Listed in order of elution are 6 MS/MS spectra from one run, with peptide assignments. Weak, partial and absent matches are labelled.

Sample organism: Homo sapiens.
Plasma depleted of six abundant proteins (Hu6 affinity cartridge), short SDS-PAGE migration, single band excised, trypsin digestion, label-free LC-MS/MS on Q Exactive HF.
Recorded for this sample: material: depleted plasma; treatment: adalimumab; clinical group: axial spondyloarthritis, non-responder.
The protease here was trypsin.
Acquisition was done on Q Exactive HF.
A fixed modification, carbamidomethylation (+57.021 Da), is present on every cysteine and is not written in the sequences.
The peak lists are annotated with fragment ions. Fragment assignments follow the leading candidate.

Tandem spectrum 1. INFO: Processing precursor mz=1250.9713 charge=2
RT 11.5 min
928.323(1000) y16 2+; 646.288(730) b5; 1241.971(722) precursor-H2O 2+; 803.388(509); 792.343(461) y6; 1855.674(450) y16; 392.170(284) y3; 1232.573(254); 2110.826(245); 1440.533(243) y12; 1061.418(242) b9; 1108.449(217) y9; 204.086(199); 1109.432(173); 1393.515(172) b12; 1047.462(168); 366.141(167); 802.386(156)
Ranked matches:
1. KLECN[+0.9840]GENDCGDNSDERDCGR | 90%

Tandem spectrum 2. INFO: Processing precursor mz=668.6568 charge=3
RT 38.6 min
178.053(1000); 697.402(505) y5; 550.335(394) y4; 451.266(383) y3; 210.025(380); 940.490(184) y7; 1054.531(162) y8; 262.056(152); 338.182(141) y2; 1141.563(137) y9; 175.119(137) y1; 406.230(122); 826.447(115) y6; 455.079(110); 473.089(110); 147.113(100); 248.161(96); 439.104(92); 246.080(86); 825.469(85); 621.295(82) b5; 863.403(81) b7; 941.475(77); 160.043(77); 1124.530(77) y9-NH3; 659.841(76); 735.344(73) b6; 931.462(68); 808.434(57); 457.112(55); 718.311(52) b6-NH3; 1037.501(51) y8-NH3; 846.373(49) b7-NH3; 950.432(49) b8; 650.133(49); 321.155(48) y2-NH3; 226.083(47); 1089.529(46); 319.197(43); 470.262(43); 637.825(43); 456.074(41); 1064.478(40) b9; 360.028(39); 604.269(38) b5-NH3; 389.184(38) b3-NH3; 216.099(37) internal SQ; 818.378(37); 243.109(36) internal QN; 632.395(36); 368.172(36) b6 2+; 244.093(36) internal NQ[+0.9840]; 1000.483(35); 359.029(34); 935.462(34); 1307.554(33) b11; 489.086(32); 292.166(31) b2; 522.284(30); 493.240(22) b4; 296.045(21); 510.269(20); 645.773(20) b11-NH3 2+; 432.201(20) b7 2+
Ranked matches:
1. KYNSQNQSNNQ[+0.9840]FVLYR | 75%
2. KYNSQNQSNN[+0.9840]QFVLYR | 25%
Same sequence; the site is what is uncertain.

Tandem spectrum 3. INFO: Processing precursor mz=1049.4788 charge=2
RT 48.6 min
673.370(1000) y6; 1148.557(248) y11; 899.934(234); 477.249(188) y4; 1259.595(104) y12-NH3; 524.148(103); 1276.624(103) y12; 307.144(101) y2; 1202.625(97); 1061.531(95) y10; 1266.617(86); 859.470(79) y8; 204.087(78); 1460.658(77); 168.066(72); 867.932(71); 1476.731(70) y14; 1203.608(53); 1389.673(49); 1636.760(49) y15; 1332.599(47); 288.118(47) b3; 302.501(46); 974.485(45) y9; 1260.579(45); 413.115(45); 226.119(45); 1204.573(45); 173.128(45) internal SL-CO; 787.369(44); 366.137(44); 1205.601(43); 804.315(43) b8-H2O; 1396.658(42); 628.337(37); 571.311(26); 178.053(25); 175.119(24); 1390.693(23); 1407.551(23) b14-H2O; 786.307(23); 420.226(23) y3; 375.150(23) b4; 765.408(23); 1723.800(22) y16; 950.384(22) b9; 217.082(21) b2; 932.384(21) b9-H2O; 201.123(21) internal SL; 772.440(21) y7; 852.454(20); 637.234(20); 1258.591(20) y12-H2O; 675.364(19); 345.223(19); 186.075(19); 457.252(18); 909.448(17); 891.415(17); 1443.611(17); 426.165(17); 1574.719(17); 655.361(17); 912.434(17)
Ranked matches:
1. SQ[+0.9840]ASSCSLQSSDSVPVGLCK | 98%

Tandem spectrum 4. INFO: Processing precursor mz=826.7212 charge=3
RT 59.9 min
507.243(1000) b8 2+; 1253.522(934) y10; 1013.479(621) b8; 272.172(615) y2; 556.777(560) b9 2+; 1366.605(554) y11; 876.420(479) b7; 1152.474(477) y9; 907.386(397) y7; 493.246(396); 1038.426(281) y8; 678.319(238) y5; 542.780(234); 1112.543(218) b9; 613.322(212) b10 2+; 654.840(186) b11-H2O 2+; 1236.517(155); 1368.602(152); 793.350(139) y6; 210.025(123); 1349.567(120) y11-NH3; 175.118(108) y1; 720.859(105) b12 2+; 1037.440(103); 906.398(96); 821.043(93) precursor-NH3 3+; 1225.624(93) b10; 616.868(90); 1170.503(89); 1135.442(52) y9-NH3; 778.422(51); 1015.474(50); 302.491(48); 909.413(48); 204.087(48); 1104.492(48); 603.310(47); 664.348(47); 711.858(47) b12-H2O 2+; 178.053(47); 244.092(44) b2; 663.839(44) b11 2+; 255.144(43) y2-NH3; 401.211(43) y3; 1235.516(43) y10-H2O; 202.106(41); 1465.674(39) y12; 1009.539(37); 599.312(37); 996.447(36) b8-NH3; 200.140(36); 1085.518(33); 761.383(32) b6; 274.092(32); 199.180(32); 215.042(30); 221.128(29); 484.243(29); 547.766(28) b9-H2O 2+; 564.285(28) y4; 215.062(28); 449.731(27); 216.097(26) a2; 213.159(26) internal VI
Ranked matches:
1. DQTIRFDHVITNMNN[+0.9840]NYEPR | 98%

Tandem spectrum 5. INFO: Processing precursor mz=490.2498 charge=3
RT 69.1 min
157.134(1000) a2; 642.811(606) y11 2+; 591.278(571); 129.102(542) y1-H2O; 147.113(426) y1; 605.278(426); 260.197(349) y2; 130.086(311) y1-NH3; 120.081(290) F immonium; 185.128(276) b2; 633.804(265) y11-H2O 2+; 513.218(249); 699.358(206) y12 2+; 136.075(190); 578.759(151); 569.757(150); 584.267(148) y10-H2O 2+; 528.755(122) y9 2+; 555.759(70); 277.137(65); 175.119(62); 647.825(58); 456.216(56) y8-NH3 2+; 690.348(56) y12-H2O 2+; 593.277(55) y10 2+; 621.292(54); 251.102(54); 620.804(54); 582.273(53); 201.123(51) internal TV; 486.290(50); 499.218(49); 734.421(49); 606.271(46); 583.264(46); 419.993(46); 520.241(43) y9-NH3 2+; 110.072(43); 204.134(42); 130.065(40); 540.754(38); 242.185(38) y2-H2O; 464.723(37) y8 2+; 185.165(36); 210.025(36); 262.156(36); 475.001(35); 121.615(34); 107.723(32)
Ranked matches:
1. ALVEQGFTVPEIK + a calcium ion in place of two protons (+37.947 Da) (site open) | 90%

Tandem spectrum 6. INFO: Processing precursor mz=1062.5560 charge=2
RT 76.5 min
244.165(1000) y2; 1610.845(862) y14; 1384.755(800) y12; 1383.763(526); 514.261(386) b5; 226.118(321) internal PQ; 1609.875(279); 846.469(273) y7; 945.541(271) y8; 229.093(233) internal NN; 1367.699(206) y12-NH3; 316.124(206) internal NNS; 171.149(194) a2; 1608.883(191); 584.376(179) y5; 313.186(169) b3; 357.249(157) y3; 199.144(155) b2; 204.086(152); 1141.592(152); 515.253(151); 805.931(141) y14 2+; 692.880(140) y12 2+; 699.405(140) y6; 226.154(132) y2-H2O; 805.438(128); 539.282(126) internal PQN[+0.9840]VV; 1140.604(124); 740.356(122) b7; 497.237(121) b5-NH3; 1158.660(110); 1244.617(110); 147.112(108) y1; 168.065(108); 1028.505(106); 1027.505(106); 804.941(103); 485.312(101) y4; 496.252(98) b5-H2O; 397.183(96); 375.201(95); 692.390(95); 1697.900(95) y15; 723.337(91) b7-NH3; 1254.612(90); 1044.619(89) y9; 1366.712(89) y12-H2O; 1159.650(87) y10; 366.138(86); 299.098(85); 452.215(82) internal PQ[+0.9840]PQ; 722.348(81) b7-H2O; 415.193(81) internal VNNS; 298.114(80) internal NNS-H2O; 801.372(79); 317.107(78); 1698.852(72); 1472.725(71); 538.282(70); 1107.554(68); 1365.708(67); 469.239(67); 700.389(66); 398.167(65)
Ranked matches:
1. VVNNSPQ[+0.9840]PQN[+0.9840]VVFDVQIPK | 45%
2. VVNNSPQ[+0.9840]PQ[+0.9840]NVVFDVQIPK | 45%
3. VVNNSPQ[+0.9840]PQNVVFDVQIPK as its M+1 isotope | 5%